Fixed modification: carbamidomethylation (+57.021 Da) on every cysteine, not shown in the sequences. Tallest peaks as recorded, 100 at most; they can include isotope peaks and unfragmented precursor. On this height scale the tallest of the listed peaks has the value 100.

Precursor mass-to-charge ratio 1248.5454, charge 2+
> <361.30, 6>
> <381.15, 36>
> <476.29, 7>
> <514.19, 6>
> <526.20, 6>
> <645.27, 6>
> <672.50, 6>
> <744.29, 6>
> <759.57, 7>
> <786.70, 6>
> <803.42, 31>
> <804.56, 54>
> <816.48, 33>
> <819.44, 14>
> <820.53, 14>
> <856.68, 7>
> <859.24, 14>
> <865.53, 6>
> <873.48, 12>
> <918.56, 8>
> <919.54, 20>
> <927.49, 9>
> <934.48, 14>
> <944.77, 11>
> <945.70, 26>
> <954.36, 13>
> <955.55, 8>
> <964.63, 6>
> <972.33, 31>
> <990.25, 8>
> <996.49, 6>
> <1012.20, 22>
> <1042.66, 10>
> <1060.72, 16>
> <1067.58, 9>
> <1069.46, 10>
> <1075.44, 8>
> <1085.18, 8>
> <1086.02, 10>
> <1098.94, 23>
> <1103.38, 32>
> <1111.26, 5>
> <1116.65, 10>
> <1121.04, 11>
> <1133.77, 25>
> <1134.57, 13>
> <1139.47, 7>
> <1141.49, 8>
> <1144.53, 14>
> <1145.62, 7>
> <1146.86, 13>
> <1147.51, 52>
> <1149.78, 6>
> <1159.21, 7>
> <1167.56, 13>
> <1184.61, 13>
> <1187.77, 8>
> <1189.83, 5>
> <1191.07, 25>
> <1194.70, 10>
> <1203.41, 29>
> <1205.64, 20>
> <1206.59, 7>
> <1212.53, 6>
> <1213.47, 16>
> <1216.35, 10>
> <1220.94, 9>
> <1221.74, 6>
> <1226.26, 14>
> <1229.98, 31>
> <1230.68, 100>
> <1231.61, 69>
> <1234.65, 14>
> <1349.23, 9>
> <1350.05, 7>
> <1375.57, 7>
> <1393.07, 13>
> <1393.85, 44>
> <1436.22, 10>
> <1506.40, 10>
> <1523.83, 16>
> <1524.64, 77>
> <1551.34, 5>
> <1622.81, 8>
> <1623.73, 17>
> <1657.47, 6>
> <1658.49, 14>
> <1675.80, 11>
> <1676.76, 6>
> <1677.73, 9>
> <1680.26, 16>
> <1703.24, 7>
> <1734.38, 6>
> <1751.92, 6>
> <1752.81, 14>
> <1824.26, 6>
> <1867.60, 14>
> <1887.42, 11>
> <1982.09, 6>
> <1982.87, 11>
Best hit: DIAITDDEVMMDSDEGSGLDPHK[+6.0201]
ID confidence: 99%
PTMs: a heavy SILAC label on K23 | Neutral mass: 2495.076 Da | Order taken from the database: I2-A3, G18-K23
Ions assigned: 1524.64 (y14), 1147.51 (y11), 1393.85 (y13), 816.48 (y8), 1103.38 (b10), 803.42 (y15-H2O++), 972.33 (b9), 945.70 (y9), 1191.07 (y22++), 1098.94 (y20++), 1623.73 (y15), 1060.72 (y10), 934.48 (y17++), 1867.60 (y17), 1234.65 (b11), 1752.81 (y16), 954.36 (b9-H2O), 873.48 (b8), 1982.87 (y18), 1042.66 (y19++), 927.49 (y9-H2O), 1075.44 (a10), 955.55 (b9-H2O M+1), 1375.57 (y13-H2O), 759.57 (y7), 744.29 (b7), 514.19 (b5), 672.50 (y6)

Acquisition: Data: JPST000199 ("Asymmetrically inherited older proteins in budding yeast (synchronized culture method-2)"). The sample analysed here came from Saccharomyces cerevisiae. Experimental condition: run type: fraction series; material: daughter cells; time: one synchronized cell cycle from virgin G1 cells; fraction: 1. Digestion protease: trypsin. Instrument for these spectra: LTQ Orbitrap. Fragment tolerance: 0.5 m/z.